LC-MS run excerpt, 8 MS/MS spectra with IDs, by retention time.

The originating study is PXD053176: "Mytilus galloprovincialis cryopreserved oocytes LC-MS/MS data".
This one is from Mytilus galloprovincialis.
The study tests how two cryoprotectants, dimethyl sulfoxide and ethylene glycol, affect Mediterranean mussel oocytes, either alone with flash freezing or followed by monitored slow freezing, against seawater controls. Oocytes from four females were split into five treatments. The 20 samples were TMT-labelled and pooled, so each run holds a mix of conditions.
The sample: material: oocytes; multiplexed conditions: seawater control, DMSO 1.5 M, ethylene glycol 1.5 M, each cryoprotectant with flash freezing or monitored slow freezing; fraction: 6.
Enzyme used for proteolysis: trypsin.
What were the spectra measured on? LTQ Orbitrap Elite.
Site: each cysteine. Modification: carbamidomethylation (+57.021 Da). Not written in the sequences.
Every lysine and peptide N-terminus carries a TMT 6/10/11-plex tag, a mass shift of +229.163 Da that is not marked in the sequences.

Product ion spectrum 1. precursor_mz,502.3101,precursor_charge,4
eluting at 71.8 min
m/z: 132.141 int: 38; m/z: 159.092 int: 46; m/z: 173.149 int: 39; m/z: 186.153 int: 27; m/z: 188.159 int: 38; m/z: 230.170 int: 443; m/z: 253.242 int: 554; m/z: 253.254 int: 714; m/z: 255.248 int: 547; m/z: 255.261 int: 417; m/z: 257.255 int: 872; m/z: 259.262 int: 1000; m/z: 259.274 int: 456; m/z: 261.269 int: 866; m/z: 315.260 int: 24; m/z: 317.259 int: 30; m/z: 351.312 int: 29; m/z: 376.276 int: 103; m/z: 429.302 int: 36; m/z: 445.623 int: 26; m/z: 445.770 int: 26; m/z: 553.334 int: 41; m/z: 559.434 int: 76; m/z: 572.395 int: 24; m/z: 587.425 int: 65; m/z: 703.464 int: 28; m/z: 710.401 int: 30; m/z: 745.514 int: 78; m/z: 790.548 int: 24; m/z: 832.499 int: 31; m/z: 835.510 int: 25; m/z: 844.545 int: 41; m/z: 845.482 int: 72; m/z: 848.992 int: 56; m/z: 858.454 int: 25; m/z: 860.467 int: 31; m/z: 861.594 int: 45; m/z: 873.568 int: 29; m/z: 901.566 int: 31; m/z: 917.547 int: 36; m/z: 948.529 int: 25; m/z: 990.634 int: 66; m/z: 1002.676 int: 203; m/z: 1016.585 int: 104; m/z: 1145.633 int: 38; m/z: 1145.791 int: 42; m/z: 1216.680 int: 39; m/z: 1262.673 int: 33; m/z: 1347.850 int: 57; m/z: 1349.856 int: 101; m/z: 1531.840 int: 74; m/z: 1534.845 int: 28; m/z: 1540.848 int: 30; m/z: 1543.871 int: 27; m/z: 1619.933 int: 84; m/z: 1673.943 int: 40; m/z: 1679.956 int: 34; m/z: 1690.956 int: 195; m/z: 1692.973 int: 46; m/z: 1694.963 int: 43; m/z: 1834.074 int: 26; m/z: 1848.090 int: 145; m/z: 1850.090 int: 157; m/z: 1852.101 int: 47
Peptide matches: {"KWQDEAGKK": "90%"}
Annotation: [(230.170, "whole tag"), (1016.585, "b4"), (376.276, "y1"), (745.514, "a2"), (559.434, "a1"), (990.634, "y5"), (587.425, "b1"), (159.092, "Imm-W"), (861.594, "y4"), (553.334, "y6^2+"), (1216.680, "b6"), (1145.633, "b5"), (901.566, "b3"), (710.401, "y8^2+"), (873.568, "a3"), (790.548, "y3")]

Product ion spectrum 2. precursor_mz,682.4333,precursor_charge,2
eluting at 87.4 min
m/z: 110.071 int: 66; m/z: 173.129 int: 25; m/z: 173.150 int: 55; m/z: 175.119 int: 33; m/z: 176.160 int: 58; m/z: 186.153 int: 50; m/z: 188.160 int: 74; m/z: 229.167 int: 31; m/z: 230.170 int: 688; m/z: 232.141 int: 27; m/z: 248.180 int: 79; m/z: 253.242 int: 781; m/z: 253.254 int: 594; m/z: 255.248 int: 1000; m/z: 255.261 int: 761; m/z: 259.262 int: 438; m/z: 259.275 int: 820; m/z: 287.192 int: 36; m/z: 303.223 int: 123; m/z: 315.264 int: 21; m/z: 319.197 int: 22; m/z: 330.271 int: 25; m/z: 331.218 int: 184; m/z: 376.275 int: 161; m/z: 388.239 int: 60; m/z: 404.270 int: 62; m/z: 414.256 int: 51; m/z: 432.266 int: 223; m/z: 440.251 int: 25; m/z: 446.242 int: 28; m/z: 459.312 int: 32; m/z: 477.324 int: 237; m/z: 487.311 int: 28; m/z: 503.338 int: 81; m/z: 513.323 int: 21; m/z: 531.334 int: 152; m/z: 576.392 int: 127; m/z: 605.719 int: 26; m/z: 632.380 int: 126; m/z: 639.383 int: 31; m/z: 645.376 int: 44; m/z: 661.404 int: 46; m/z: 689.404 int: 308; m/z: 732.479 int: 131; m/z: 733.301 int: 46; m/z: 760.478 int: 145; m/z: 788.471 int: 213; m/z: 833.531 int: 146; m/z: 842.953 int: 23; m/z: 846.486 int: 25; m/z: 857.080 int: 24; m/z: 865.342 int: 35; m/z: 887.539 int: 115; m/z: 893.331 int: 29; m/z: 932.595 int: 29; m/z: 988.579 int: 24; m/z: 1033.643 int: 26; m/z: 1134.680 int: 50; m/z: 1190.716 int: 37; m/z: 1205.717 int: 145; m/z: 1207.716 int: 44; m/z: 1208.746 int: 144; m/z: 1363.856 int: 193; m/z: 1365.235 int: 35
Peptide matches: {"TTVTGVVTK": "99%"}
Annotation: [(230.170, "whole tag"), (689.404, "b5"), (477.324, "y2"), (432.266, "b2"), (788.471, "b6"), (1363.856, "p"), (331.218, "b1"), (376.275, "y1"), (531.334, "b3"), (833.531, "y6"), (760.478, "a6"), (732.479, "y5"), (576.392, "y3"), (632.380, "b4"), (303.223, "a1"), (887.539, "b7"), (503.338, "a3"), (404.270, "a2"), (414.256, "b2-18"), (661.404, "a5"), (459.312, "y2-18"), (932.595, "y7"), (1033.643, "y8"), (988.579, "b8"), (513.323, "b3-18")]

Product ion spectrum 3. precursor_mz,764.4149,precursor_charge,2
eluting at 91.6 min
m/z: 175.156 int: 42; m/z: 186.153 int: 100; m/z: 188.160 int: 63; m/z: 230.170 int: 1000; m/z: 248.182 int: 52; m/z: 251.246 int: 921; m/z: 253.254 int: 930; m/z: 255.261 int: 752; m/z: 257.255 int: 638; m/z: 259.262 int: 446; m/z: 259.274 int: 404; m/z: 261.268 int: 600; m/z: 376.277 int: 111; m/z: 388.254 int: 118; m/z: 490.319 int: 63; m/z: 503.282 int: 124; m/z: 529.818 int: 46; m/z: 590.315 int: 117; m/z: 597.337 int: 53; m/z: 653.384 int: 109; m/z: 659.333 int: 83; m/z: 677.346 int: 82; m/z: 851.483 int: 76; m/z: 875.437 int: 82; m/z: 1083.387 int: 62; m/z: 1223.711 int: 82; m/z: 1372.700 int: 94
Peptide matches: {"WSSSPTYNK": "90%"}
Annotation: [(230.170, "whole tag"), (503.282, "b2"), (388.254, "a1"), (590.315, "b3"), (376.277, "y1"), (653.384, "y3"), (659.333, "b4-18"), (677.346, "b4"), (851.483, "y5"), (490.319, "y2")]

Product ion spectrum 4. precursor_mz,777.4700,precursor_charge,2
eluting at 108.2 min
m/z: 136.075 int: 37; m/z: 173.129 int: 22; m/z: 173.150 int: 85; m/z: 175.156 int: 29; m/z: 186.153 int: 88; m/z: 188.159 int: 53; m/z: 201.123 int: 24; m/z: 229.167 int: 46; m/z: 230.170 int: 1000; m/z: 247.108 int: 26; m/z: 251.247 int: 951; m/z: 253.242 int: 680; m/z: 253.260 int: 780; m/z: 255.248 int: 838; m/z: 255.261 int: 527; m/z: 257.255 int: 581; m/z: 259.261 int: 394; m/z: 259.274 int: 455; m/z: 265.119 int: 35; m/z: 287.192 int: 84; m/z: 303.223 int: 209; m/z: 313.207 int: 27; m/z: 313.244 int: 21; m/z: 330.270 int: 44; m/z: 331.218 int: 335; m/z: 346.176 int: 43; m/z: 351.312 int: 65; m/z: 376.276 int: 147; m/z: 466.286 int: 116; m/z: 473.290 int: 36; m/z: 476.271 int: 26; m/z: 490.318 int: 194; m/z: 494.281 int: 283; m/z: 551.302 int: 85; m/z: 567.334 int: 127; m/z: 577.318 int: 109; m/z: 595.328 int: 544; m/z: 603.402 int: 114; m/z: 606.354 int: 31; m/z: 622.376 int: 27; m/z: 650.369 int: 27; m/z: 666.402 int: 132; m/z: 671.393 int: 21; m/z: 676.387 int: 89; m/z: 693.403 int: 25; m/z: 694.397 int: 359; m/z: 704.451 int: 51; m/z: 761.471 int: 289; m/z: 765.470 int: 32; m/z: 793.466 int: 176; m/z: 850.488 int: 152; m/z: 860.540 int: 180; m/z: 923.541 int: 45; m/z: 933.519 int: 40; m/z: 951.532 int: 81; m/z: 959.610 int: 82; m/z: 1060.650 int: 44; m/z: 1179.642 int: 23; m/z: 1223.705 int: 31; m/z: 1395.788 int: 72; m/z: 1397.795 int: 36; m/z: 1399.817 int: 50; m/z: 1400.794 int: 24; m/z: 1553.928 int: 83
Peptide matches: {"TASVYVTINK": "90%"}
Annotation: [(230.170, "whole tag"), (331.218, "b1"), (303.223, "a1"), (490.318, "y2"), (850.488, "b6"), (376.276, "y1"), (603.402, "y3"), (1553.928, "p"), (951.532, "b7"), (704.451, "y4"), (923.541, "a7"), (933.519, "b7-18"), (136.075, "Imm-Y"), (473.290, "y2-17")]

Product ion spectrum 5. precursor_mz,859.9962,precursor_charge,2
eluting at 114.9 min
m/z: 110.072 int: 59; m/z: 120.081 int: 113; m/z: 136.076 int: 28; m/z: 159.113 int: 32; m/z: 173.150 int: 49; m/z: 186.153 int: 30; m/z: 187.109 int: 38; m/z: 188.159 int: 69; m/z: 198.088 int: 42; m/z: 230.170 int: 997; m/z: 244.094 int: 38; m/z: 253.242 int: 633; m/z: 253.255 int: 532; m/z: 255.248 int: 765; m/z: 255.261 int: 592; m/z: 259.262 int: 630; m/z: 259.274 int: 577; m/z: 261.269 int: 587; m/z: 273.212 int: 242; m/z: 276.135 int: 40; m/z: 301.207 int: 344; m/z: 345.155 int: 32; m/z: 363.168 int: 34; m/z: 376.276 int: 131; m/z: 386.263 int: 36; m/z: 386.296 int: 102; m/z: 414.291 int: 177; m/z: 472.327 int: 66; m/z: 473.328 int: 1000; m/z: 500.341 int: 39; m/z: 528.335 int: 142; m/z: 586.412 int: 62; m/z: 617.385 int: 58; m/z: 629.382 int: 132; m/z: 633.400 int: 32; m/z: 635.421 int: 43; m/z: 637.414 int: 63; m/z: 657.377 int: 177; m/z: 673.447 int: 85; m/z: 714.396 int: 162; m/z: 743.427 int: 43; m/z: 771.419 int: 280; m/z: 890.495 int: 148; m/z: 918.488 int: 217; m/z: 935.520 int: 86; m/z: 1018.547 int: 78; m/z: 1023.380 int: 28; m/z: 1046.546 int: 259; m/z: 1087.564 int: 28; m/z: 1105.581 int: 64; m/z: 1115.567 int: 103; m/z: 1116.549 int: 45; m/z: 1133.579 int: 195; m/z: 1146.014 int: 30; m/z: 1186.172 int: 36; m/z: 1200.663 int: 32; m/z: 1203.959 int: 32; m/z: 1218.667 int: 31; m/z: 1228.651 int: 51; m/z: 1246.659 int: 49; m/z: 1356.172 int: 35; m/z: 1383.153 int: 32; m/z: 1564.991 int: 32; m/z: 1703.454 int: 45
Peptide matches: {"ALNEGGFQSLPK": "99%"}
Annotation: [(473.328, "y2"), (230.170, "whole tag"), (301.207, "b1"), (771.419, "b6"), (1046.546, "b8"), (273.212, "a1"), (918.488, "b7"), (1133.579, "b9"), (657.377, "b4"), (414.291, "b2"), (714.396, "b5"), (890.495, "a7"), (528.335, "b3"), (629.382, "a4"), (376.276, "y1"), (120.081, "Imm-F"), (1115.567, "b9-18"), (386.296, "a2"), (673.447, "y4"), (1018.547, "a8"), (1105.581, "a9"), (586.412, "y3"), (1228.651, "b10-18"), (1246.659, "b10"), (1116.549, "b9-17"), (743.427, "a6"), (500.341, "a3"), (244.094, "internal EGG"), (363.168, "internal FQS"), (345.155, "internal FQS-18"), (1218.667, "a10")]

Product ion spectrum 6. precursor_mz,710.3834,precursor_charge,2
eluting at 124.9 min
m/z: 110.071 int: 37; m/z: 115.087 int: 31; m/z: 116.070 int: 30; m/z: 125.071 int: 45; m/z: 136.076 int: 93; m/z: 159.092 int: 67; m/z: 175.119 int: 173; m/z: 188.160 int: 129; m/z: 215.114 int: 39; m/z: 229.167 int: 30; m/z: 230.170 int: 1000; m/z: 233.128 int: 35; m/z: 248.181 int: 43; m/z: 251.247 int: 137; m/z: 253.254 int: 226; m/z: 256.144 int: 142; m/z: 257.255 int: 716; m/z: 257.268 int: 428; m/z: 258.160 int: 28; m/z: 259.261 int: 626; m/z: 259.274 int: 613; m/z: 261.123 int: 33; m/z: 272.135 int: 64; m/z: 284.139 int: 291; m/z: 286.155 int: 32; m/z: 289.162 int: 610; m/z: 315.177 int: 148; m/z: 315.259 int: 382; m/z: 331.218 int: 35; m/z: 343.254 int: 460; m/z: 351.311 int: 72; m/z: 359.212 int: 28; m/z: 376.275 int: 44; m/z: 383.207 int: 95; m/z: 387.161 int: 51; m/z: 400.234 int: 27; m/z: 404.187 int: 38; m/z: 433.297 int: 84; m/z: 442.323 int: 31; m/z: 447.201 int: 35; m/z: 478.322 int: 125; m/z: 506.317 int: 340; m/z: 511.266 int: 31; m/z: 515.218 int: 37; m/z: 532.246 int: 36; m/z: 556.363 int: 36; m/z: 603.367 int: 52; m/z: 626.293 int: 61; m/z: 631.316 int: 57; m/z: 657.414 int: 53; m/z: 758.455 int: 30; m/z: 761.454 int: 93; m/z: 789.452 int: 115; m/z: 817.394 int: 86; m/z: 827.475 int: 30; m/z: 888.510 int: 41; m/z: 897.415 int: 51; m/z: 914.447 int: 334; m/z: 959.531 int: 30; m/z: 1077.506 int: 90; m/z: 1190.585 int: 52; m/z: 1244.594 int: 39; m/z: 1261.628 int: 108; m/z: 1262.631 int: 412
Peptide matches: {"LYPWVQDGGR": "99%"}
Annotation: [(230.170, "whole tag"), (289.162, "y3"), (343.254, "b1"), (315.259, "a1"), (506.317, "b2"), (914.447, "y8"), (175.119, "y1"), (478.322, "a2"), (789.452, "b4"), (383.207, "internal PWV"), (761.454, "a4"), (136.076, "Imm-Y"), (1077.506, "y9"), (817.394, "y7"), (159.092, "Imm-W"), (272.135, "y3-17"), (626.293, "internal PWVQD"), (631.316, "y6"), (603.367, "b3"), (387.161, "y4-17"), (897.415, "y8-17"), (888.510, "b5"), (215.114, "y2-17"), (404.187, "y4"), (515.218, "y5-17"), (532.246, "y5"), (447.201, "internal YPW"), (511.266, "internal PWVQ")]

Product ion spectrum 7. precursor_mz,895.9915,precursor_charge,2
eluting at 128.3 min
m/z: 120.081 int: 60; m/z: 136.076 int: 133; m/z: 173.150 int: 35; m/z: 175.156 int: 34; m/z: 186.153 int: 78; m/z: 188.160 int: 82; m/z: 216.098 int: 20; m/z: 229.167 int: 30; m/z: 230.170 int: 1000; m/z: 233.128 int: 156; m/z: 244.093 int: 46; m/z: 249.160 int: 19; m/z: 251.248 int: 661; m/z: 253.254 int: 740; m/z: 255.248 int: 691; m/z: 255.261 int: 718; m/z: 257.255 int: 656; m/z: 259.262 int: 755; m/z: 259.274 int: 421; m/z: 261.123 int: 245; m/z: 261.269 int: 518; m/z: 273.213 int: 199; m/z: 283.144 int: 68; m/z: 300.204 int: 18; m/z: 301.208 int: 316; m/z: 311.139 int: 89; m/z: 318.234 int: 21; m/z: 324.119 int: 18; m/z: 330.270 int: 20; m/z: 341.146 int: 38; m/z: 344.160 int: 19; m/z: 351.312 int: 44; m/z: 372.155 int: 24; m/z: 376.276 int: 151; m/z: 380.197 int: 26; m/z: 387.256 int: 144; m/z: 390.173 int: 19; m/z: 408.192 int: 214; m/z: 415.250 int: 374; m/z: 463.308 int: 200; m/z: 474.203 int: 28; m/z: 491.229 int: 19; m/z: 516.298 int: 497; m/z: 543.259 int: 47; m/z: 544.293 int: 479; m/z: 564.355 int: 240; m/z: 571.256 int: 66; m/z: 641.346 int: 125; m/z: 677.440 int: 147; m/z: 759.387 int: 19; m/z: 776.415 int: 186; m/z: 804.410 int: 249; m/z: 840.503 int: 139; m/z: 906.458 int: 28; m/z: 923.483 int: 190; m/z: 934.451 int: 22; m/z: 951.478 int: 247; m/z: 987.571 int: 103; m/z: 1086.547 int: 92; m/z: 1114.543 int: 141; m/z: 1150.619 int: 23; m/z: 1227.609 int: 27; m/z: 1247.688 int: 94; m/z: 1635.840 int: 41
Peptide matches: {"ANEPYFYITSK": "99%"}
Annotation: [(230.170, "whole tag"), (516.298, "a3"), (544.293, "b3"), (415.250, "b2"), (301.208, "b1"), (804.410, "b5"), (951.478, "b6"), (564.355, "y3"), (408.192, "internal PYF"), (463.308, "y2"), (273.213, "a1"), (923.483, "a6"), (776.415, "a5"), (376.276, "y1"), (677.440, "y4"), (387.256, "a2"), (1114.543, "b7"), (840.503, "y5"), (136.076, "Imm-Y"), (641.346, "b4"), (987.571, "y6"), (1247.688, "y8"), (1086.547, "a7"), (571.256, "internal PYFY"), (120.081, "Imm-F"), (341.146, "internal NEP"), (474.203, "internal YFY"), (934.451, "b6-17")]

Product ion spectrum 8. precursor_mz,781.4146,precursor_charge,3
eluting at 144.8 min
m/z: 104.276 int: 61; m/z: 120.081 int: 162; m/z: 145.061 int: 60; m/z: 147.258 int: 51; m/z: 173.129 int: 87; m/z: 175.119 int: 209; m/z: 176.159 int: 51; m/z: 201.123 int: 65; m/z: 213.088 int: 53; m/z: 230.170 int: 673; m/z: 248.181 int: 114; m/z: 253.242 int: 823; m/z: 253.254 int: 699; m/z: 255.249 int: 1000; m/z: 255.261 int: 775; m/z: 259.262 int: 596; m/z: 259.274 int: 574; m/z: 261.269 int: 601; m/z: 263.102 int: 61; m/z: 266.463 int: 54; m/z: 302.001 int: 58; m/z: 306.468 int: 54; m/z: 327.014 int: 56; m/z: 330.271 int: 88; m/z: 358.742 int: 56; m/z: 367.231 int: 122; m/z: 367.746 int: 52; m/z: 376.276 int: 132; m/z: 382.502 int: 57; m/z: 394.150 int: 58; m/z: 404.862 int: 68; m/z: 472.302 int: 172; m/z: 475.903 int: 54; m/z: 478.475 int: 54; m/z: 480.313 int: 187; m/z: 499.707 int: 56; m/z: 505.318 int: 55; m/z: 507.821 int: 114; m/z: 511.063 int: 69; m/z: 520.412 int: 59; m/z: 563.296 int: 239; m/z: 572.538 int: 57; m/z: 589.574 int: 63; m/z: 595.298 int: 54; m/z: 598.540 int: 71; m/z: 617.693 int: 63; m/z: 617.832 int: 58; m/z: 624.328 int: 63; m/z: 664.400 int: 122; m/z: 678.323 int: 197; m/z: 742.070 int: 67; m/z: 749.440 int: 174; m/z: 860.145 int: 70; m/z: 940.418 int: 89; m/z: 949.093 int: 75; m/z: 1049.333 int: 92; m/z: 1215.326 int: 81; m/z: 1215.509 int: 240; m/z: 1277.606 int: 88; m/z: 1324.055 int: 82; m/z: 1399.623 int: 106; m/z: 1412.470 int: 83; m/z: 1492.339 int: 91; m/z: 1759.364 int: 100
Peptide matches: {"KEVQALSGMFDDMSAVR": "90%"}
Annotation: [(230.170, "whole tag"), (1215.509, "y11"), (563.296, "y5"), (175.119, "y1"), (678.323, "y6"), (472.302, "b4^2+"), (120.081, "Imm-F"), (507.821, "b5^2+"), (1399.623, "y13"), (940.418, "y8"), (358.742, "b2^2+")]